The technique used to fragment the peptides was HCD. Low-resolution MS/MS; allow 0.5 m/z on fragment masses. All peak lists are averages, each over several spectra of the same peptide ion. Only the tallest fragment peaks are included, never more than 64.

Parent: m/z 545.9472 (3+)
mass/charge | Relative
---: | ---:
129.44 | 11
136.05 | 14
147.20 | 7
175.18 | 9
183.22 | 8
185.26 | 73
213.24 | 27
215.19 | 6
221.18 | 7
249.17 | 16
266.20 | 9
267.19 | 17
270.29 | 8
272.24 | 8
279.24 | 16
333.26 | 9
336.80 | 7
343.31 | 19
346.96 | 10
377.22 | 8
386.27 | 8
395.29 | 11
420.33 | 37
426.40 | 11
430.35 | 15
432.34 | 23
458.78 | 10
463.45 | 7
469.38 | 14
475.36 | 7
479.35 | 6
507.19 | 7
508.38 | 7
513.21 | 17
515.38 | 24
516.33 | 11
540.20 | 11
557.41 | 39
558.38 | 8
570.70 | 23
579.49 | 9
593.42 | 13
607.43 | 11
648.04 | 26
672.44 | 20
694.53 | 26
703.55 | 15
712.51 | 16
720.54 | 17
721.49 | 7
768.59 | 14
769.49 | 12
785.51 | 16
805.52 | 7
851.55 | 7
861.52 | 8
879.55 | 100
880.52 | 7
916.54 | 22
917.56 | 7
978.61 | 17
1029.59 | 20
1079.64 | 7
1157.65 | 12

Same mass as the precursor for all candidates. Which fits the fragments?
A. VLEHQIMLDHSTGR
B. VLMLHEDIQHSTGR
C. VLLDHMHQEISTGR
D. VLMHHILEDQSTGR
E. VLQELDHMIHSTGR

Option: A; peptide: VLEHQIMLDHSTGR.

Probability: 99%
Interpreted peaks: 185.26 (a(2)), 557.41 (y(5)), 420.33 (y(4)), 213.24 (b(2)), 648.04 (y(11)(2+)), 515.38 (y(9)(2+)), 432.34 (y(11)(3+)), 916.54 (y(8)), 1029.59 (y(9)), 672.44 (y(6)), 513.21 (y(13)(3+)), 720.54 (b(6)), 279.24 (y(5)(2+)), 785.51 (y(7)), 712.51 (y(12)(2+)), 1157.65 (y(10)), 607.43 (b(5)), 426.40 (b(7)(2+)), 458.78 (y(8)(2+)), 333.26 (y(3)), 175.18 (y(1)), 579.49 (y(10)(2+)), 558.38 (y(5) iso1), 721.49 (b(6) iso1), 851.55 (b(7)), 917.56 (y(8) iso1), 336.80 (y(6)(2+)), 475.36 (y(12)(3+)), 1079.64 (b(9)), 479.35 (b(4)), 215.19 (y(2)-NH3)